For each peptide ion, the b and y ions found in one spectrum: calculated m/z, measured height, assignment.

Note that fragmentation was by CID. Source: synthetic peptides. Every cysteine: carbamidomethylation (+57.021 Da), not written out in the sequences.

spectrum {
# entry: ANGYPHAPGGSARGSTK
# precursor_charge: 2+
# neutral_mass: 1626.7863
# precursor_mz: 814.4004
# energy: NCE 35
m/e | relative abundance | ion
243.109 | 1 | b3
248.160 | 1 | y2
335.193 | 2 | y3
382.206 | 1 | y8++
392.214 | 1 | y4
410.717 | 1 | y9++
433.201 | 1 | b9++
459.244 | 2 | y10++
503.225 | 1 | b5
548.315 | 9 | y5
563.292 | 3 | y12++
611.818 | 53 | y13++
619.352 | 2 | y6
640.284 | 8 | b6
647.308 | 1 | b14++
693.350 | 8 | y14++
706.384 | 2 | y7
711.321 | 42 | b7
721.860 | 9 | y15++
741.348 | 12 | b16++
763.406 | 2 | y8
820.427 | 1 | y9
865.395 | 1 | b9
917.480 | 100 | y10
922.417 | 1 | b10
988.517 | 23 | y11
1080.486 | 1 | b12
1125.576 | 7 | y12
1222.629 | 18 | y13
1236.587 | 1 | b13
1293.608 | 1 | b14
1442.714 | 1 | y15
1481.688 | 1 | b16
}

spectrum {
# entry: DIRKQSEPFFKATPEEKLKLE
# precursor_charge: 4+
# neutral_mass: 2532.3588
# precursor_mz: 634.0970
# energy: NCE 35
m/e | relative abundance | ion
193.113 | 1 | b3++
195.123 | 1 | y3++
210.811 | 1 | y5+++
214.462 | 1 | b5+++
229.118 | 3 | b2
243.473 | 2 | b6+++
253.825 | 2 | y6+++
257.161 | 1 | b4++
261.145 | 10 | y2
286.487 | 1 | b7+++
315.713 | 4 | y5++
321.190 | 3 | b5++
329.190 | 2 | y8+++
362.873 | 5 | y9+++
364.706 | 4 | b6++
380.234 | 19 | y6++
385.219 | 7 | b3
389.239 | 11 | y3
429.227 | 16 | b7++
429.250 | 16 | y11+++
459.582 | 6 | b11+++
478.273 | 6 | y12+++
483.261 | 4 | b12+++
493.282 | 35 | y8++
502.324 | 15 | y4
513.314 | 6 | b4
516.944 | 12 | b13+++
527.296 | 6 | y13+++
543.806 | 14 | y9++
549.295 | 5 | b14+++
551.288 | 14 | b9++
559.647 | 100 | y14+++
579.324 | 15 | y10++
592.309 | 16 | b15+++
602.661 | 17 | y15+++
624.822 | 43 | b10++
635.323 | 1 | b16+++
641.373 | 5 | b5
643.372 | 10 | y11++
674.358 | 7 | y17+++
688.870 | 9 | b11++
715.716 | 19 | b18+++
716.906 | 22 | y12++
717.056 | 22 | y18+++
724.388 | 12 | b12++
728.405 | 8 | b6
758.414 | 26 | b19+++
759.461 | 22 | y6
774.912 | 22 | b13++
790.440 | 18 | y13++
796.109 | 35 | b20+++
823.438 | 2 | b14++
838.967 | 95 | y14++
857.448 | 52 | b7
887.960 | 51 | b15++
888.504 | 51 | y7
903.488 | 3 | y15++
947.004 | 3 | y16++
952.481 | 10 | b16++
954.500 | 1 | b8
985.556 | 19 | y8
1016.529 | 2 | b17++
1073.071 | 2 | b18++
1086.604 | 3 | y9
1101.569 | 2 | b9
1157.641 | 4 | y10
1193.660 | 1 | b20++
1248.637 | 2 | b10
1285.736 | 1 | y11
1376.732 | 1 | b11
1432.805 | 1 | y12
}

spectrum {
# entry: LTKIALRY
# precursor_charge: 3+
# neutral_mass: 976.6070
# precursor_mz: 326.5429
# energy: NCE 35
m/e | relative abundance | ion
182.081 | 7 | y1
215.139 | 9 | b2
226.137 | 2 | y3++
261.655 | 6 | y4++
264.181 | 5 | b5++
318.197 | 12 | y5++
320.723 | 27 | b6++
338.182 | 2 | y2
343.234 | 2 | b3
382.245 | 10 | y6++
398.774 | 3 | b7++
432.769 | 100 | y7++
451.266 | 10 | y3
456.318 | 1 | b4
522.303 | 4 | y4
527.355 | 1 | b5
635.388 | 4 | y5
}

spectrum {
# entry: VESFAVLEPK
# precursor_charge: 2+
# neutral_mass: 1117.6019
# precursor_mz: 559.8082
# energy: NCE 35
m/e | relative abundance | ion
229.118 | 26 | b2
244.166 | 17 | y2
293.184 | 1 | y5++
316.150 | 5 | b3
373.208 | 26 | y3
402.237 | 1 | y7++
463.219 | 3 | b4
486.292 | 19 | y4
510.274 | 1 | y9++
534.256 | 6 | b5
585.361 | 17 | y5
633.324 | 8 | b6
656.398 | 21 | y6
746.408 | 26 | b7
803.466 | 12 | y7
875.451 | 15 | b8
890.498 | 100 | y8
972.504 | 1 | b9
1019.541 | 4 | y9
}

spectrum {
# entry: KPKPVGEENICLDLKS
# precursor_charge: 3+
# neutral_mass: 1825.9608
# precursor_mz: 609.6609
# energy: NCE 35
m/e | relative abundance | ion
226.155 | 8 | b2
234.145 | 7 | y2
304.200 | 1 | b6++
347.229 | 25 | y3
354.250 | 2 | b3
368.189 | 8 | y6++
368.721 | 8 | b7++
424.731 | 7 | y7++
433.243 | 8 | b8++
451.303 | 1 | b4
462.256 | 12 | y4
481.752 | 12 | y8++
490.264 | 22 | b9++
546.806 | 53 | b10++
550.371 | 4 | b5
575.340 | 22 | y5
607.393 | 1 | b6
610.795 | 1 | y10++
626.821 | 11 | b11++
639.306 | 1 | y11++
683.363 | 27 | b12++
735.371 | 77 | y6
736.435 | 27 | b7
737.366 | 14 | y13++
740.877 | 100 | b13++
797.419 | 93 | b14++
801.414 | 16 | y14++
848.455 | 14 | y7
849.940 | 21 | y15++
861.466 | 12 | b15++
865.478 | 6 | b8
962.498 | 11 | y8
979.521 | 6 | b9
1091.540 | 3 | y9
1092.605 | 5 | b10
1220.583 | 1 | y10
1252.635 | 1 | b11
1277.604 | 1 | y11
1376.673 | 1 | y12
1473.725 | 1 | y13
1480.746 | 1 | b13
}

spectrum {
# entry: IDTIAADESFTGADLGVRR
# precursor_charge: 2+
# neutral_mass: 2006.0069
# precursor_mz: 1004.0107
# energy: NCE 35
m/e | relative abundance | ion
330.166 | 1 | b3
331.220 | 1 | y2
430.288 | 1 | y3
443.250 | 1 | b4
487.310 | 2 | y4
514.287 | 1 | b5
546.301 | 1 | y10++
585.324 | 1 | b6
589.817 | 5 | y11++
600.394 | 38 | y5
654.339 | 54 | y12++
700.351 | 3 | b7
711.852 | 2 | y13++
715.421 | 2 | y6
747.371 | 4 | y14++
782.889 | 4 | y15++
786.458 | 3 | y7
829.394 | 2 | b8
839.431 | 2 | y16++
843.480 | 2 | y8
889.955 | 100 | y17++
916.426 | 4 | b9
944.527 | 3 | y9
947.469 | 4 | y18++
1063.494 | 1 | b10
1091.596 | 4 | y10
1164.542 | 1 | b11
1178.628 | 5 | y11
1221.563 | 2 | b12
1292.600 | 1 | b13
1307.670 | 6 | y12
1407.627 | 7 | b14
1422.697 | 1 | y13
1493.734 | 1 | y14
1520.712 | 1 | b15
1564.771 | 1 | y15
1577.733 | 1 | b16
1676.801 | 1 | b17
1832.902 | 3 | b18
}

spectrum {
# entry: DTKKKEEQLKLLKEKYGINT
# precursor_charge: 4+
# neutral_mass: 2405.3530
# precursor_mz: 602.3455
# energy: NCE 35
m/e | relative abundance | ion
173.092 | 1 | b3++
201.127 | 6 | b5+++
217.082 | 9 | b2
234.108 | 6 | y2
237.140 | 1 | b4++
244.141 | 1 | b6+++
287.156 | 1 | b7+++
301.187 | 3 | b5++
318.175 | 1 | y8+++
345.177 | 2 | b3
347.193 | 1 | y3
348.190 | 1 | y6++
355.869 | 1 | y9+++
365.708 | 2 | b6++
367.536 | 1 | b9+++
393.564 | 1 | y10+++
404.214 | 1 | y4
410.235 | 2 | b10+++
430.230 | 7 | b7++
447.929 | 3 | b11+++
473.272 | 6 | b4
476.759 | 14 | y8++
494.259 | 7 | b8++
516.643 | 6 | y13+++
533.301 | 17 | y9++
550.801 | 14 | b9++
559.658 | 22 | y14+++
567.277 | 11 | y5
571.337 | 14 | b14+++
589.843 | 37 | y10++
614.035 | 11 | b15+++
614.848 | 23 | b10++
645.370 | 16 | y16+++
653.890 | 8 | y11++
668.389 | 11 | b16+++
671.390 | 20 | b11++
687.397 | 41 | b17+++
688.068 | 37 | y17+++
695.372 | 13 | y6
710.432 | 16 | y12++
725.091 | 100 | b18+++
727.932 | 47 | b12++
730.767 | 63 | y18+++
774.461 | 11 | y13++
791.980 | 24 | b13++
824.415 | 26 | y7
838.983 | 5 | y14++
856.501 | 4 | b14++
859.452 | 6 | b7
903.504 | 9 | y15++
920.549 | 2 | b15++
952.510 | 8 | y8
967.552 | 5 | y16++
987.511 | 2 | b8
1065.594 | 1 | y9
1087.133 | 1 | b18++
1095.646 | 1 | y18++
1100.595 | 3 | b9
1178.678 | 1 | y10
1228.690 | 1 | b10
1341.774 | 1 | b11
1419.857 | 1 | y12
1454.858 | 1 | b12
}

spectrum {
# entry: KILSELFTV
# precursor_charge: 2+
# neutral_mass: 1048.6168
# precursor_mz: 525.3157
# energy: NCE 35
m/e | relative abundance | ion
219.134 | 50 | y2
242.186 | 4 | b2
286.176 | 1 | b5++
355.270 | 34 | b3
366.202 | 30 | y3
416.252 | 2 | b7++
442.302 | 12 | b4
466.776 | 85 | b8++
479.286 | 25 | y4
571.345 | 33 | b5
608.329 | 14 | y5
684.429 | 44 | b6
695.361 | 33 | y6
808.445 | 9 | y7
831.497 | 100 | b7
921.529 | 1 | y8
932.545 | 70 | b8
}

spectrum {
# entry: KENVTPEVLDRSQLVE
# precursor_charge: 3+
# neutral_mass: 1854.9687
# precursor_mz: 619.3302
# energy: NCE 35
m/e | relative abundance | ion
236.132 | 1 | b4++
247.129 | 3 | y2
360.213 | 2 | y3
366.206 | 1 | y6++
372.188 | 1 | b3
399.703 | 1 | b7++
423.719 | 1 | y7++
449.237 | 1 | b8++
471.256 | 1 | b4
480.261 | 1 | y8++
488.271 | 1 | y4
505.779 | 1 | b9++
529.796 | 1 | y9++
563.293 | 1 | b10++
572.304 | 1 | b5
575.304 | 1 | y5
641.344 | 3 | b11++
642.843 | 1 | y11++
669.357 | 1 | b6
684.859 | 1 | b12++
693.367 | 1 | y12++
731.405 | 1 | y6
748.889 | 14 | b13++
798.399 | 5 | b7
805.431 | 43 | b14++
846.432 | 5 | y7
854.965 | 100 | b15++
897.468 | 1 | b8
959.516 | 1 | y8
1010.552 | 1 | b9
1058.584 | 1 | y9
1125.579 | 1 | b10
}

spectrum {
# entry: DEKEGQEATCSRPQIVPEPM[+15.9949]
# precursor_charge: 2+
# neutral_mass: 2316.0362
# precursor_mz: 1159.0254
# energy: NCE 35
m/e | relative abundance | ion
373.172 | 1 | b3
392.149 | 1 | y3
489.201 | 45 | y4
502.214 | 6 | b4
559.236 | 1 | b5
585.303 | 1 | y10++
588.270 | 16 | y5
618.246 | 1 | b11++
665.318 | 2 | y11++
687.294 | 4 | b6
696.296 | 1 | b12++
701.354 | 2 | y6
751.361 | 1 | y13++
808.852 | 1 | b14++
816.337 | 7 | b7
829.412 | 1 | y7
865.394 | 8 | b15++
887.374 | 6 | b8
908.422 | 2 | y16++
914.928 | 40 | b16++
926.465 | 16 | y8
963.455 | 8 | b17++
988.422 | 7 | b9
1027.976 | 100 | b18++
1036.991 | 30 | y18++
1076.502 | 12 | b19++
1082.566 | 11 | y9
1101.512 | 83 | y19++
1148.452 | 1 | b10
1169.598 | 7 | y10
}

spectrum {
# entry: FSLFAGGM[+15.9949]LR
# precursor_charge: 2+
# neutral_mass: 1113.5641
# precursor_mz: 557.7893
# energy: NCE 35
m/e | relative abundance | ion
175.119 | 1 | y1
235.108 | 5 | b2
275.144 | 1 | y5++
288.203 | 4 | y2
348.192 | 11 | b3
384.197 | 2 | y7++
435.238 | 4 | y3
440.739 | 22 | y8++
484.255 | 2 | y9++
492.260 | 16 | y4
495.260 | 18 | b4
549.281 | 100 | y5
566.297 | 7 | b5
620.318 | 75 | y6
623.319 | 6 | b6
680.340 | 1 | b7
767.387 | 53 | y7
827.376 | 3 | b8
880.471 | 15 | y8
940.460 | 4 | b9
967.503 | 2 | y9
}

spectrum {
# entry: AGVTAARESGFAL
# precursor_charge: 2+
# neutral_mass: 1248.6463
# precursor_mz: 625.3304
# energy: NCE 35
m/e | relative abundance | ion
203.139 | 8 | y2
228.134 | 1 | b3
314.182 | 1 | b7++
329.182 | 2 | b4
350.207 | 3 | y3
390.206 | 1 | y7++
400.219 | 5 | b5
407.229 | 5 | y4
422.220 | 1 | b9++
450.730 | 1 | b10++
461.243 | 1 | y9++
471.256 | 3 | b6
494.261 | 4 | y5
511.767 | 6 | y10++
524.265 | 28 | b11++
559.783 | 100 | b12++
561.301 | 5 | y11++
589.812 | 1 | y12++
623.304 | 1 | y6
627.357 | 1 | b7
756.400 | 8 | b8
779.405 | 7 | y7
843.432 | 22 | b9
850.442 | 15 | y8
900.453 | 11 | b10
921.479 | 7 | y9
1022.527 | 6 | y10
1047.522 | 32 | b11
1118.559 | 5 | b12
1121.595 | 1 | y11
1178.616 | 1 | y12
}